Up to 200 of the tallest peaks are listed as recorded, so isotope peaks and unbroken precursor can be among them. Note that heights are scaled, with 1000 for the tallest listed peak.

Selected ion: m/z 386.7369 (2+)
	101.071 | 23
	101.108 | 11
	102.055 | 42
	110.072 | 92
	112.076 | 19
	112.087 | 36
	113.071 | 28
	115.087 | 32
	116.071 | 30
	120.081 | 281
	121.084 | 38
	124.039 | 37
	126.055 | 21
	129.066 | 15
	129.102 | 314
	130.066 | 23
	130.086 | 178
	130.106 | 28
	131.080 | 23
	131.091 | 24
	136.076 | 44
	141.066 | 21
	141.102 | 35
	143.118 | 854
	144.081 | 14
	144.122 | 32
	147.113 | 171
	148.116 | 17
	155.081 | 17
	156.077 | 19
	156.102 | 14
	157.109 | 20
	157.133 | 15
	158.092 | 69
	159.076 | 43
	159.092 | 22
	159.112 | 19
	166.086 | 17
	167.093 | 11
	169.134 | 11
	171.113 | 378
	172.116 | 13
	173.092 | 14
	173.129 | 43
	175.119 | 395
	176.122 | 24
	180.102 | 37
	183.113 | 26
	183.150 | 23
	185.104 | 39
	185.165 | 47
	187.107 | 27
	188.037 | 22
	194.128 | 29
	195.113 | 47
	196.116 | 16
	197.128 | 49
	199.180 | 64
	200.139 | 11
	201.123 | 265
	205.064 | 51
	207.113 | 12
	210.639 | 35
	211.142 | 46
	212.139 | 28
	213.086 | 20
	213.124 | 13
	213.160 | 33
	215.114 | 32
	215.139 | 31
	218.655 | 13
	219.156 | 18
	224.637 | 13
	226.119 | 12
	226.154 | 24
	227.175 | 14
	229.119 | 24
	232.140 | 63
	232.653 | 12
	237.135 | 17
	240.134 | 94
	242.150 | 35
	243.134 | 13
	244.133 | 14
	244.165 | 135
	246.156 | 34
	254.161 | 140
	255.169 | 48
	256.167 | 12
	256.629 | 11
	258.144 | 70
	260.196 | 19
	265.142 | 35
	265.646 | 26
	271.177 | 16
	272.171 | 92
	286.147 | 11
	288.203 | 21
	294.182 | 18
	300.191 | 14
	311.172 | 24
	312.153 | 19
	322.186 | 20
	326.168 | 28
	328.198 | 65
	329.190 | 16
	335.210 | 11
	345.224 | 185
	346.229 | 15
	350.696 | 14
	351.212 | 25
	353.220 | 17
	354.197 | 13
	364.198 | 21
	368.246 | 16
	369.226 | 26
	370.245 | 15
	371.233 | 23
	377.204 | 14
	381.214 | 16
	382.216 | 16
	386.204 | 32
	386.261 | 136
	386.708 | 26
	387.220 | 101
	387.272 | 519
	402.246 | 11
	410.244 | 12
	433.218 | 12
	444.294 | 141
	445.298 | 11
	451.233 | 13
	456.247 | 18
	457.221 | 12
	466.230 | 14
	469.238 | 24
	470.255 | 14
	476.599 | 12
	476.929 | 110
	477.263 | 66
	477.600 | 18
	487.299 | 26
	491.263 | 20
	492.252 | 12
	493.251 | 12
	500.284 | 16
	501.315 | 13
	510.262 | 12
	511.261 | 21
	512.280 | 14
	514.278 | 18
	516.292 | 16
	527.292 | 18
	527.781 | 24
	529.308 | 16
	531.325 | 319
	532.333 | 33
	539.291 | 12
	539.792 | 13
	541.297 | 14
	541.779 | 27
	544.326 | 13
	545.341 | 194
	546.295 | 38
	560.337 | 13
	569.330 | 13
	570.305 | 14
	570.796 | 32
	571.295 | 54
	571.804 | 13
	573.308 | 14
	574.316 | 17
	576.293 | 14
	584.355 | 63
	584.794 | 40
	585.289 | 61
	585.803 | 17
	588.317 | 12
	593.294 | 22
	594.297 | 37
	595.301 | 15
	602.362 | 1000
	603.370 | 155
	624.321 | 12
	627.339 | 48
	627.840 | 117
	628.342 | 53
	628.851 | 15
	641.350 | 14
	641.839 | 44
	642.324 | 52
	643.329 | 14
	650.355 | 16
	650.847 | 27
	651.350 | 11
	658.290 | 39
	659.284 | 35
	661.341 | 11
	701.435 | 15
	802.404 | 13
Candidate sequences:
1. AVASVLGR (firm)
PTMs: none
Elemental formula: C33H61N11O10
Theoretical neutral mass: 771.4603 Da
Matched intensity: 41%
Bonds covered: 7 of 7
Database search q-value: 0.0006
From protein: (Lyso)-N-acylphosphatidylethanolamine lipase (Abhd4, Q8VD66)
Protein positions: 193-200
Neutral mass: 771.459 Da
Residues the ladder does not order: none
What each peak is: y1 (175.119) | y2 (232.140) | y3 (345.224) | y4 (444.294) | y5 (531.325) | y6 (602.362) | y7 (701.435) | b2 (171.113) | b3 (242.150) | y1-H2O (157.109) | y1-NH3 (158.092) | y2-NH3 (215.114) | y3-NH3 (328.198) | y6-H2O (584.355) | b4-H2O (311.172) | b5-H2O (410.244) | a2 (143.118) | internal-AS-H2O (141.066) | internal-AS (159.076) | internal-SV-CO (159.112) | internal-VL-CO (185.165) | internal-SV (187.107) | internal-VL (213.160) | internal-VAS-H2O (240.134) | internal-VAS (258.144) | internal-SVL (300.191) | immonium R-NH3 (112.087) | a2 M+1 (144.122) | b2 M+1 (172.116) | y1 M+1 (176.122) | y3 M+1 (346.229) | y4 M+1 (445.298) | y5 M+1 (532.333) | y6 M+1 (603.370)

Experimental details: The sample under study is from Mus musculus. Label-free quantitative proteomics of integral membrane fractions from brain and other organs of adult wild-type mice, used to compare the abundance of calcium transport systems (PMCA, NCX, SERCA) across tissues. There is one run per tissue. Recorded for this sample: genotype: wild type; material: forebrain; extract: integral membrane fraction (carbonate-extracted); time: adult. The sample was digested using trypsin.